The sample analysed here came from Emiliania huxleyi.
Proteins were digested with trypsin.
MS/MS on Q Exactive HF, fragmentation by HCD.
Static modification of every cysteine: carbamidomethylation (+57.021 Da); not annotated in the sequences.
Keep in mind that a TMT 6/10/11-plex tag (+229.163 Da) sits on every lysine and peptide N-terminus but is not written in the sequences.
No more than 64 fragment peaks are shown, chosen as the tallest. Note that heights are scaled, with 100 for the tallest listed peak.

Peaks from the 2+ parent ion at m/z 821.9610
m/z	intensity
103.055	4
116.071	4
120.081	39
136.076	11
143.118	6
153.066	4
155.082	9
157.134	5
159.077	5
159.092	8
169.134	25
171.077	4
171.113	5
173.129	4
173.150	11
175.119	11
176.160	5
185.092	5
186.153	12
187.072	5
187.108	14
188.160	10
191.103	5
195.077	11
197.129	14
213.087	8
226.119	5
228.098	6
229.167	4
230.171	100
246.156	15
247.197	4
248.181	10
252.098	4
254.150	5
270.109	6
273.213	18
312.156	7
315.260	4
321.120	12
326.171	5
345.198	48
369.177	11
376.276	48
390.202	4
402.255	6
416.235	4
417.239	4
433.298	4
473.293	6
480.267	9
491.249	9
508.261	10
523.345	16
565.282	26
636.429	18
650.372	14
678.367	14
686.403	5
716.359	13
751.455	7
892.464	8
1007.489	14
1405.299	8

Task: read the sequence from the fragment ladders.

Precursor m/z 821.9610 at 2+ works out to 1641.907 Da neutral mass.

y series, reading in from the C-terminus, initial value water plus a proton (19.018):
y1 376.276: +357.258 = K(+229.16)
y2 523.345: +147.069 = F
y3 636.429: +113.084 = L/I
y4 751.455: +115.026 = D
From the last y ion up to MH+: 891.46 = a stretch that the mass alone does not identify

Reading from the N-terminal end, the b series starts at a proton (1.007):
b1 345.198: +344.191 = D with the terminal +229.16
b2 508.261: +163.063 = Y
b3 565.282: +57.021 = G
b4 678.367: +113.085 = L/I
b6 892.464: +214.097 = a gap that may be D + V (this step gives no order)
b7 1007.489: +115.025 = D
End of the b ladder to MH+ - H2O: 617.42 = a stretch that the mass alone does not identify

From these steps alone: DYGL[214.097]DLFK. Read L as L or I.

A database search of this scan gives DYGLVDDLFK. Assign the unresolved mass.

VD accounts for the 214.097 gap (calc. 214.095).
The whole peptide comes to 1641.902 Da, against 1641.907 measured.

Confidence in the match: 0.99
Peak identities:
imm. F: 120.08
imm. Y: 136.08
cleaved tag: 230.17
b1+: 345.20
y1+: 376.28
a2+: 480.27
b2+: 508.26
y2+: 523.35
b3+: 565.28
y3+: 636.43
a4+: 650.37
b4+: 678.37
y4+: 751.46
b6+: 892.46
b7+: 1007.49